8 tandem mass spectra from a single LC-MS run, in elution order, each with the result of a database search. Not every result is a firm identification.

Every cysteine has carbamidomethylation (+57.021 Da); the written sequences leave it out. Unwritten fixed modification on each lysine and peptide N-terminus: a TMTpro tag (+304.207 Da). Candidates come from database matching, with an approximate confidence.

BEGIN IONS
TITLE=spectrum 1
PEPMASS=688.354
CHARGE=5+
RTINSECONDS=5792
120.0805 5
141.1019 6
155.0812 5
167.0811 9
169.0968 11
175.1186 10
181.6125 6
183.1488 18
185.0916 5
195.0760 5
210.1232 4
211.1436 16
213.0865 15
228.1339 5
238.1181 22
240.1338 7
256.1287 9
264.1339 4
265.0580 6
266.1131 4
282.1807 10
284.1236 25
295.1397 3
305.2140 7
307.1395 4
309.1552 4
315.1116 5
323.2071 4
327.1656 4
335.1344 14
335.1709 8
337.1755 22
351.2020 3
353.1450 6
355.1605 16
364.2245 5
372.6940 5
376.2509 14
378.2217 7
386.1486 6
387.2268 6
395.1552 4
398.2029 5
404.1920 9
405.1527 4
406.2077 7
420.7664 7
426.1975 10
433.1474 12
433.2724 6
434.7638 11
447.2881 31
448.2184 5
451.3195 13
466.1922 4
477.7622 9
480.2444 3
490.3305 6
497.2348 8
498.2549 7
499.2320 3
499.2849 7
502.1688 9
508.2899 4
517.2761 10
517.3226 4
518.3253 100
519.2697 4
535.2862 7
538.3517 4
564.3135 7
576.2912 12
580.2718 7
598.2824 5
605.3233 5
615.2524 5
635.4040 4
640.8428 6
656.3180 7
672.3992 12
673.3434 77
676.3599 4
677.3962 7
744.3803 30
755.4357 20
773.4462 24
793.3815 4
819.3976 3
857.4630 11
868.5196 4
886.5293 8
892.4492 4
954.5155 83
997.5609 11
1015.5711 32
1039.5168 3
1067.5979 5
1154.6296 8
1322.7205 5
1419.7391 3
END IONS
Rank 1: AAAPGTLEPDAAAATPAAPS(+79.97)PASLPLAPGCALR
P(correct): 0.70
Next best: AAAPGTLEPDAAAAT(+79.97)PAAPSPASLPLAPGCALR - 0.25
The doubt is over which residue is modified.
Assignments (first sequence): 175.1186: y1 +R, 519.2697: y4 +CAL, 576.2912: y5 +G, 673.3434: y6 +P, 337.1755: y6(2+), 744.3803: y7 +A, 372.6940: y7(2+), 857.4630: y8 +L, 954.5155: y9 +P, 477.7622: y9(2+), 1067.5979: y10 +L, 1154.6296: y11 +S, 1322.7205: y13 +PA, 376.2509: b1 +A, 447.2881: b2 +A, 518.3253: b3 +A, 672.3992: b5 +PG, 773.4462: b6 +T, 886.5293: b7 +L, 1015.5711: b8 +E, 656.3180: y6-NH3, 755.4357: b6-H2O, 868.5196: b7-H2O, 997.5609: b8-H2O, 490.3305: a3, 141.1019: internal AP-CO, 155.0812: internal PG, 169.0968: internal AP, 183.1488: internal LP-CO, 185.0916: internal PD-CO, 211.1436: internal LP, 213.0865: internal PD, 238.1181: internal PGT-H2O, 240.1338: internal AAP, 256.1287: internal PGT, 265.0580: internal PS(+79.97), 282.1807: internal PLA, 284.1236: internal PDA, 315.1116: internal PGC, 327.1656: internal APGT, 355.1605: internal PDAA, 386.1486: internal APGC, 426.1975: internal PDAAA, 433.1474: internal APS(+79.97)P, 497.2348: internal PDAAAA, 498.2549: internal PGTLE, 499.2320: internal PGCAL, 305.2140: tag ion

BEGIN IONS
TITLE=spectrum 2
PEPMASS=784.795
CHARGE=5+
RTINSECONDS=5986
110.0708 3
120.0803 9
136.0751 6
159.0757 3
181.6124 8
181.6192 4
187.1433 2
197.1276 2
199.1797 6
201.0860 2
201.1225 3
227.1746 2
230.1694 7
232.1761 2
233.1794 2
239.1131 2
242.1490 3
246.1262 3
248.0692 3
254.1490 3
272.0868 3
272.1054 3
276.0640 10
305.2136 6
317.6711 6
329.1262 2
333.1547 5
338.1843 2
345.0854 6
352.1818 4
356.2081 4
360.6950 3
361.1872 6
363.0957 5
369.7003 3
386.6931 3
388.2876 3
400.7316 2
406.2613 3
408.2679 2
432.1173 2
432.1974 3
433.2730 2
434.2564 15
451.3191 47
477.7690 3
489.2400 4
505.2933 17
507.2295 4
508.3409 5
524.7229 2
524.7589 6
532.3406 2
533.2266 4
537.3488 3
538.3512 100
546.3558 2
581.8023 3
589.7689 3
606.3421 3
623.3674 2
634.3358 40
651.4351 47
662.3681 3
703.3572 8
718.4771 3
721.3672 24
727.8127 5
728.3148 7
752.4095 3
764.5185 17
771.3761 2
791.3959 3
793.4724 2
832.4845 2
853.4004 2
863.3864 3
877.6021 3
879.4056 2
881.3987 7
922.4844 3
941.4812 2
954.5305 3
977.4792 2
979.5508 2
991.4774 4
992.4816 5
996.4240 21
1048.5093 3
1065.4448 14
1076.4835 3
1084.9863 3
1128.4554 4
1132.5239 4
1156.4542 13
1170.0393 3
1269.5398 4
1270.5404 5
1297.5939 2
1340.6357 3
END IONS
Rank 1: EAESCDCLQGFQLTHSLGGGTGSGMGTLLISK
P(correct): 0.75
Next best: EAESCDCLQGFQLTHSLGGGTGSGMGTLLLSK - 0.15
The I/L forms fit the peaks equally well.
Assignments (first sequence): 451.3191: y1 +K, 538.3512: y2 +S, 651.4351: y3 +I, 764.5185: y4 +L, 877.6021: y5 +L, 434.2564: b1 +E, 505.2933: b2 +A, 634.3358: b3 +E, 721.3672: b4 +S, 881.3987: b5 +C, 996.4240: b6 +D, 1156.4542: b7 +C, 1269.5398: b8 +L, 703.3572: b4-H2O, 863.3864: b5-H2O, 1132.5239: b17-NH3(2+), 406.2613: a1, 606.3421: a3, 853.4004: a5, 1128.4554: a7, 159.0757: internal GT, 199.1797: internal LL-CO, 201.0860: internal AE, 201.1225: internal SL, 227.1746: internal LL, 239.1131: internal TH, 242.1490: internal LQ, 248.0692: internal SC, 276.0640: internal CD, 333.1547: internal QGF, 338.1843: internal HSL, 345.0854: internal SCD-H2O, 363.0957: internal SCD, 110.0708: Imm-H, 120.0803: Imm-F, 305.2136: tag ion, 1270.5404: b8 M+1

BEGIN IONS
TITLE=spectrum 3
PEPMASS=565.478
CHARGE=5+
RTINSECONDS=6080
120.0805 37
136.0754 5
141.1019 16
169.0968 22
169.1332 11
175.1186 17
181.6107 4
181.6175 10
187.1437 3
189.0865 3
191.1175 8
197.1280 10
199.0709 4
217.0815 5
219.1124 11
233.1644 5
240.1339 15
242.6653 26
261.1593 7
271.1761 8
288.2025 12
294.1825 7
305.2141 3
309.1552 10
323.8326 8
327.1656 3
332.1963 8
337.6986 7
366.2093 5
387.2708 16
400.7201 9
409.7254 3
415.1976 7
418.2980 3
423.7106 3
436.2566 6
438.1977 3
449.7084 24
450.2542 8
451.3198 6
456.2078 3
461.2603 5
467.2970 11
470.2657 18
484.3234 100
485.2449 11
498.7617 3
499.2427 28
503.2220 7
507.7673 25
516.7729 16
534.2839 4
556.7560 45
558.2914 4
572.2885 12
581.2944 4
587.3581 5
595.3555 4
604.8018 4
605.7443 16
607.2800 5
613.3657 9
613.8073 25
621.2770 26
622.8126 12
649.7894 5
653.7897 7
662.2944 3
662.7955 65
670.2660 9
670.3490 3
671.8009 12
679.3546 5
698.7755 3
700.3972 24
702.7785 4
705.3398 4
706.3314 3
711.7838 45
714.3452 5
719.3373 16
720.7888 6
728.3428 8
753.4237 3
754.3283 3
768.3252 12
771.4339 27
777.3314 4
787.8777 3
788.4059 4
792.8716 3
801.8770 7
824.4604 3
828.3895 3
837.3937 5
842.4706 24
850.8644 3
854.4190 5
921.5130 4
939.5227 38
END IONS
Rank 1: RGS(+79.97)SGS(+79.97)VDETLFALPAASEPVIR
P(correct): 0.90
Next best: RGSS(+79.97)GS(+79.97)VDETLFALPAASEPVIR - 0.05
The doubt is over which residue is modified.
Intensity explained: 69% | Bonds covered: 15 of 22 | Stretches of unproven order: R1-G5, S6-D8, A13-L14
Assignments (first sequence): 175.1186: y1 +R, 288.2025: y2 +I, 387.2708: y3 +V, 484.3234: y4 +P, 242.6653: y4(2+), 613.3657: y5 +E, 700.3972: y6 +S, 771.4339: y7 +A, 842.4706: y8 +A, 939.5227: y9 +P, 470.2657: y9(2+), 415.1976: b5(2+), 605.7443: b8(2+) +S(+79.97)VD, 670.2660: b9(2+) +E, 720.7888: b10(2+) +T, 777.3314: b11(2+) +L, 850.8644: b12(2+) +F, 271.1761: y2-NH3, 467.2970: y4-NH3, 595.3555: y5-H2O, 753.4237: y7-H2O, 824.4604: y8-H2O, 921.5130: y9-H2O, 461.2603: y9-H2O(2+), 587.3581: b3-H3PO4, 294.1825: b3-H3PO4(2+), 337.6986: b4-H3PO4(2+), 366.2093: b5-H3PO4(2+), 449.7084: b6-H3PO4(2+), 499.2427: b7-H3PO4(2+), 556.7560: b8-H3PO4(2+), 621.2770: b9-H3PO4(2+), 671.8009: b10-H3PO4(2+), 711.7838: b10-H2O(2+), 728.3428: b11-H3PO4(2+), 768.3252: b11-H2O(2+), 801.8770: b12-H3PO4(2+), 837.3937: b13-H3PO4(2+), 141.1019: internal PA-CO, 169.0968: internal PA, 169.1332: internal PV-CO, 189.0865: internal SE-CO, 191.1175: internal FA-CO, 197.1280: internal PV, 199.0709: internal SE-H2O, 217.0815: internal SE, 219.1124: internal FA, 233.1644: internal LF-CO, 240.1339: internal PAA, 261.1593: internal LF, 327.1656: internal PAAS, 332.1963: internal LFA, 456.2078: internal PAASE, 120.0805: Imm-F, 305.2141: tag ion

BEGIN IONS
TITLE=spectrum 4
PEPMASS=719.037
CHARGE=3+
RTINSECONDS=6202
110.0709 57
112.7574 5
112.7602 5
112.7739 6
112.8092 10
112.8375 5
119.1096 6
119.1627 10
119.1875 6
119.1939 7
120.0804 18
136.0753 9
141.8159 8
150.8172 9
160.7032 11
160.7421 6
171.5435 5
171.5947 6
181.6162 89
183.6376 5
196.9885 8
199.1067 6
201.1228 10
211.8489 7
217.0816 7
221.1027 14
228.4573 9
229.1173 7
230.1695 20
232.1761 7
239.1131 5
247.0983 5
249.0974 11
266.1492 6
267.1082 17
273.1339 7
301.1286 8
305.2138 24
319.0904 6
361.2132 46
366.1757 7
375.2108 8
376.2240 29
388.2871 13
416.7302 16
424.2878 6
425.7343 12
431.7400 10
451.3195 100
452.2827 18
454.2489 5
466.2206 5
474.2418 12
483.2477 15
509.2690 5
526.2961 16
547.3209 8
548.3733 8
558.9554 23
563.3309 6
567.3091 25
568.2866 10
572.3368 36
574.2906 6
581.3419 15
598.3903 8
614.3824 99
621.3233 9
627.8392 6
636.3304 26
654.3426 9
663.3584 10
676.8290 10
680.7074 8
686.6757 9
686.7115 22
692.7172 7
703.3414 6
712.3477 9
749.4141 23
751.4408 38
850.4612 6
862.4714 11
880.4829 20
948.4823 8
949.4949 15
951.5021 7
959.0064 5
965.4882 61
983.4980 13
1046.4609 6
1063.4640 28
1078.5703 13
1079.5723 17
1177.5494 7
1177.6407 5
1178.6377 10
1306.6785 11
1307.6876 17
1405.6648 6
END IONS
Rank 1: FDS(+79.97)LTDLVEHYK
P(correct): 0.70
Next best: FDSLT(+79.97)DLVEHYK - 0.30
The doubt is over which residue is modified.
Assignments (first sequence): 451.3195: y1 +K, 614.3824: y2 +Y, 751.4408: y3 +H, 376.2240: y3(2+), 880.4829: y4 +E, 452.2827: b1 +F, 567.3091: b2 +D, 1063.4640: b6, 862.4714: y4-H2O, 431.7400: y4-H2O(2+), 636.3304: b3-H3PO4, 749.4141: b4-H3PO4, 850.4612: b5-H3PO4, 965.4882: b6-H3PO4, 1078.5703: b7-H3PO4, 1177.6407: b8-H3PO4, 1306.6785: b9-H3PO4, 424.2878: a1, 201.1228: internal DL-CO, 217.0816: internal TD, 229.1173: internal DL, 239.1131: internal EH-CO, 249.0974: internal EH-H2O, 267.1082: internal EH, 273.1339: internal HY-CO, 301.1286: internal HY, 366.1757: internal VEH, 110.0709: Imm-H, 120.0804: Imm-F, 136.0753: Imm-Y, 305.2138: tag ion, 1079.5723: b7-H3PO4 M+1, 1307.6876: b9-H3PO4 M+1

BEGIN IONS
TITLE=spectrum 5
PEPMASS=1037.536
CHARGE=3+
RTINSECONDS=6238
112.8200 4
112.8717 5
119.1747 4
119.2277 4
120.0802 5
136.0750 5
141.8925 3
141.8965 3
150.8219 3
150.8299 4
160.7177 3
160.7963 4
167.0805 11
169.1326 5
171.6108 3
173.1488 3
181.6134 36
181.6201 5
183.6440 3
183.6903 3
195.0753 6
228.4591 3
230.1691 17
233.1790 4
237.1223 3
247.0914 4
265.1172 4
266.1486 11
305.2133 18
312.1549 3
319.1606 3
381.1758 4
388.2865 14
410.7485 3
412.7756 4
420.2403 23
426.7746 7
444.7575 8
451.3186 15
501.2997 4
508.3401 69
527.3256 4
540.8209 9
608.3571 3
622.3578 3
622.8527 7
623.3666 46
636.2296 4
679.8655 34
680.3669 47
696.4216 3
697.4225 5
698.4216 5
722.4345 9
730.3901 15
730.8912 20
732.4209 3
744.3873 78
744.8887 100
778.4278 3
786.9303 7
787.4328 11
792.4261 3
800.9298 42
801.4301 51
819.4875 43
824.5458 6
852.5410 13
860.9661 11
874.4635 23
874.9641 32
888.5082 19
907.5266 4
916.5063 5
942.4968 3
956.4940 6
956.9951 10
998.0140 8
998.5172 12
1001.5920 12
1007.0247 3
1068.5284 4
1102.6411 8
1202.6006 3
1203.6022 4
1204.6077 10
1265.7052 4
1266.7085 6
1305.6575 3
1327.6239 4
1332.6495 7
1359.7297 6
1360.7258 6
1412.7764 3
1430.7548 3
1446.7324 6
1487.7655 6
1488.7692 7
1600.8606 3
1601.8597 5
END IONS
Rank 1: DKPMYDEIFYTLS(+79.97)PVDGK
P(correct): 0.99
Intensity explained: 68% | Bonds covered: 13 of 17 | Stretches of unproven order: P3-M4, Y10-S13
Assignments: 451.3186: y1 +K, 508.3401: y2 +G, 623.3666: y3 +D, 722.4345: y4 +V, 819.4875: y5 +P, 420.2403: b1 +D, 852.5410: b2 +K, 426.7746: b2(2+), 540.8209: b4(2+) +PM, 622.3578: b5(2+) +Y, 679.8655: b6(2+) +D, 1487.7655: b7 +E, 744.3873: b7(2+), 1600.8606: b8 +I, 800.9298: b8(2+), 874.4635: b9(2+) +F, 888.5082: y6-H3PO4, 444.7575: y6-H3PO4(2+), 1001.5920: y7-H3PO4, 501.2997: y7-H3PO4(2+), 1102.6411: y8-H3PO4, 1265.7052: y9-H3PO4, 1412.7764: y10-H3PO4, 998.0140: b11-NH3(2+), 824.5458: a2, 237.1223: internal YT-CO, 265.1172: internal YT, 312.1549: internal PVD, 636.2296: internal PMYDE, 120.0802: Imm-F, 136.0750: Imm-Y, 305.2133: tag ion, 680.3669: b6(2+) M+1, 744.8887: b7(2+) M+1, 801.4301: b8(2+) M+1, 874.9641: b9(2+) M+1, 998.5172: b11-NH3(2+) M+1, 1266.7085: y9-H3PO4 M+1, 1488.7692: b7 M+1, 1601.8597: b8 M+1

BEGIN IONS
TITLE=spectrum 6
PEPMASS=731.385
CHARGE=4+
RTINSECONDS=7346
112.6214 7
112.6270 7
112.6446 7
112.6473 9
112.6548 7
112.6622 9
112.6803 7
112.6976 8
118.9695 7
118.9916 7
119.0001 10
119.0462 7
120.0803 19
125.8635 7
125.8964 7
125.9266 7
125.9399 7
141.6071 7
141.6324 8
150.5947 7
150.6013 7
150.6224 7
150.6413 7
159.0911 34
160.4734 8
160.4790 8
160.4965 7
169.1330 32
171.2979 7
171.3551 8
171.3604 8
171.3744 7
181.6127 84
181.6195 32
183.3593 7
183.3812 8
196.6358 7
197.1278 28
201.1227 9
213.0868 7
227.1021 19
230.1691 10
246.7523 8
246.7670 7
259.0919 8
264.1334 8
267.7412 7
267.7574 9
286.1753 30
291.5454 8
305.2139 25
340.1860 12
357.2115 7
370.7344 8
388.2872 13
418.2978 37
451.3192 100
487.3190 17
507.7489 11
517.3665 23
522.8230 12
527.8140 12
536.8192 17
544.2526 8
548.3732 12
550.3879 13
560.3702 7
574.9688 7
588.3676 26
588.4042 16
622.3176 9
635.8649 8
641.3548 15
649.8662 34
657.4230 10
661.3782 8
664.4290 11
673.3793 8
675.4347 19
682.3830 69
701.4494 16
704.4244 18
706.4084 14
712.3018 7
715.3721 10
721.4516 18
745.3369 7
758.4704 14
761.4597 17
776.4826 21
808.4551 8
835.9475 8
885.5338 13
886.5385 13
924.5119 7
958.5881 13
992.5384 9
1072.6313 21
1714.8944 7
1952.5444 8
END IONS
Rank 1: IVASTLS(+79.97)NPELFEEWTGNVK
P(correct): 0.98
Intensity explained: 30% | Bonds covered: 9 of 19 | Stretches of unproven order: L6-T16
Assignments: 451.3192: y1 +K, 550.3879: y2 +V, 664.4290: y3 +N, 721.4516: y4 +G, 418.2978: b1 +I, 517.3665: b2 +V, 588.4042: b3 +A, 675.4347: b4 +S, 776.4826: b5 +T, 704.4244: y4-NH3, 657.4230: b4-H2O, 758.4704: b5-H2O, 958.5881: b7-H3PO4, 1072.6313: b8-H3PO4, 340.1860: internal PEL, 745.3369: internal PELFEE, 120.0803: Imm-F, 159.0911: Imm-W, 305.2139: tag ion

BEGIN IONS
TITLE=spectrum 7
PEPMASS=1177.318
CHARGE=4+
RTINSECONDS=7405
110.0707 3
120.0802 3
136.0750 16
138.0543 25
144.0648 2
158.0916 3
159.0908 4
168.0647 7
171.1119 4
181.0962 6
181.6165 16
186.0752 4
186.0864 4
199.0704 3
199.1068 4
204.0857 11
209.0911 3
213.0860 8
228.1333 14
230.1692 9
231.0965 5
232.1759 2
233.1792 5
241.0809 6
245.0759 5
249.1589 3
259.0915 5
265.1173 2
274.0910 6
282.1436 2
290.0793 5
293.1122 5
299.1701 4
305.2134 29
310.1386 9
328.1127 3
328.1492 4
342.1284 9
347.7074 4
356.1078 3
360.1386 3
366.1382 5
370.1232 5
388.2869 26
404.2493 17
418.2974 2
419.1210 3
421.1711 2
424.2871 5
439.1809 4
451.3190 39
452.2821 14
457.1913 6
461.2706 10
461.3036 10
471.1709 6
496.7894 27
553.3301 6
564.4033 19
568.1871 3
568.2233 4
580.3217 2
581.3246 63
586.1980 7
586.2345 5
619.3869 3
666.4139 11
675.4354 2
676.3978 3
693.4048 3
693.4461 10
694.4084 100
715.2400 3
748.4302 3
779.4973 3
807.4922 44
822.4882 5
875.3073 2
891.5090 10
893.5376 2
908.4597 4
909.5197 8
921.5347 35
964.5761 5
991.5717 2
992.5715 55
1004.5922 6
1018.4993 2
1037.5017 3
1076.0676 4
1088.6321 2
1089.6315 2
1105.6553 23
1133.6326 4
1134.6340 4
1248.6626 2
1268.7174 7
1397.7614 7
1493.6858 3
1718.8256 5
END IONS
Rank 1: FEIINAIYEPTEEECEWKPDEEDEIS(+79.97)EELK
P(correct): 0.99
Intensity explained: 73% | Bonds covered: 13 of 29 | Stretches of unproven order: P10-S26
Assignments: 451.3190: y1 +K, 564.4033: y2 +L, 693.4461: y3 +E, 822.4882: y4 +E, 452.2821: b1 +F, 581.3246: b2 +E, 694.4084: b3 +I, 807.4922: b4 +I, 921.5347: b5 +N, 992.5715: b6 +A, 1105.6553: b7 +I, 1268.7174: b8 +Y, 1397.7614: b9 +E, 675.4354: y3-H2O, 891.5090: y5-H3PO4, 1004.5922: y6-H3PO4, 1133.6326: y7-H3PO4, 1248.6626: y8-H3PO4, 1718.8256: y12-H3PO4, 1076.0676: y13-H3PO4(2+), 676.3978: b3-H2O, 1088.6321: b7-NH3, 424.2871: a1, 553.3301: a2, 666.4139: a3, 779.4973: a4, 893.5376: a5, 964.5761: a6, 158.0916: internal NA-CO, 171.1119: internal PT-CO, 181.0962: internal PT-H2O, 186.0864: internal NA, 199.1068: internal PT, 213.0860: internal PD, 228.1333: internal IN, 231.0965: internal TE, 241.0809: internal EE-H2O, 245.0759: internal DE, 259.0915: internal EE, 265.1173: internal YE-CO, 290.0793: internal EC, 293.1122: internal YE, 299.1701: internal INA, 310.1386: internal EPT-H2O, 328.1492: internal EPT, 342.1284: internal PDE, 360.1386: internal TEE, 419.1210: internal EEC, 457.1913: internal EPTE, 471.1709: internal PDEE, 586.1980: internal PDEED, 586.2345: internal PTEEE, 619.3869: internal WK, 715.2400: internal PDEEDE, 748.4302: internal EWK, 908.4597: internal CEWK, 120.0802: Imm-F, 136.0750: Imm-Y, 159.0908: Imm-W, 305.2134: tag ion, 1089.6315: b7-NH3 M+1, 1134.6340: y7-H3PO4 M+1

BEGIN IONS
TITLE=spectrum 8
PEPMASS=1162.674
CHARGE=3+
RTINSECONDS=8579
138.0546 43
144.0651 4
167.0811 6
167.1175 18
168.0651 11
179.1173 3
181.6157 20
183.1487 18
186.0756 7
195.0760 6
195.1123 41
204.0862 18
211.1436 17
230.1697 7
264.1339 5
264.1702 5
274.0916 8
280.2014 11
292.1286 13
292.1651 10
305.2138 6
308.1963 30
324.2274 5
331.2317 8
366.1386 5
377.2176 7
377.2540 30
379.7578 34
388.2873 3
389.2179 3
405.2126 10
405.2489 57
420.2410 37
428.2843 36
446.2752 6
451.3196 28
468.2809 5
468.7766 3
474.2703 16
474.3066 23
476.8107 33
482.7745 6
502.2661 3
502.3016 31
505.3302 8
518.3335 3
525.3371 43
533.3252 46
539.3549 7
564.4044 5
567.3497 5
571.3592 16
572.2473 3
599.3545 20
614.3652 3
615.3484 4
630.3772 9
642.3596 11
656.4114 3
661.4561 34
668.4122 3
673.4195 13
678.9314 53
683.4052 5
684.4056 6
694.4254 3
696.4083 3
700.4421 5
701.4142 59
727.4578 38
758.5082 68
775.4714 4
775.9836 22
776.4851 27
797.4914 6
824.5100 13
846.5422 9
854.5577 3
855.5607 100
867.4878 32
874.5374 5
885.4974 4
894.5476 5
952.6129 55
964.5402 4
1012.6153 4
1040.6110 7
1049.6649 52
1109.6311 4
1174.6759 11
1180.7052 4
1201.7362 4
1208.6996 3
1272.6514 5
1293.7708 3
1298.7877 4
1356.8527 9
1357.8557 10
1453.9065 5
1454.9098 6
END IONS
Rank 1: DIPAPS(+79.97)PPLPLLSGVPPPPPLPPPPPIK
P(correct): 0.99
Intensity explained: 74% | Bonds covered: 16 of 27 | Stretches of unproven order: P5-L9, P10-V15, P19-L21
Assignments: 451.3196: y1 +K, 564.4044: y2 +I, 661.4561: y3 +P, 331.2317: y3(2+), 758.5082: y4 +P, 379.7578: y4(2+), 855.5607: y5 +P, 428.2843: y5(2+), 952.6129: y6 +P, 476.8107: y6(2+), 1049.6649: y7 +P, 525.3371: y7(2+), 1356.8527: y10 +PPL, 678.9314: y10(2+), 1453.9065: y11 +P, 727.4578: y11(2+), 775.9836: y12(2+) +P, 824.5100: y13(2+) +P, 420.2410: b1 +D, 533.3252: b2 +I, 630.3772: b3 +P, 701.4142: b4 +A, 1272.6514: b9, 683.4052: b4-H2O, 867.4878: b6-H3PO4, 964.5402: b7-H3PO4, 1174.6759: b9-H3PO4, 505.3302: a2, 673.4195: a4, 167.1175: internal PP-CO, 183.1487: internal IP-CO, 195.1123: internal PP, 211.1436: internal IP, 292.1651: internal PPP, 308.1963: internal PPL, 324.2274: internal LPL, 389.2179: internal PPPP, 405.2489: internal PPLP, 468.2809: internal PLLSG, 502.3016: internal PPPPL, 518.3335: internal PPLPL, 567.3497: internal PLLSGV, 572.2473: internal PS(+79.97)PPL, 599.3545: internal PPPPPL, 305.2138: tag ion, 776.4851: y12(2+) M+1, 1357.8557: y10 M+1, 1454.9098: y11 M+1

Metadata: This one is from Homo sapiens. Recorded for this sample: strain: RPE1; material: cells; tmt mix: wild type and Cdh1 mutant, barasertib and untreated. The proteins underwent trypsin digestion. Data were collected with HCD fragmentation on Orbitrap Eclipse.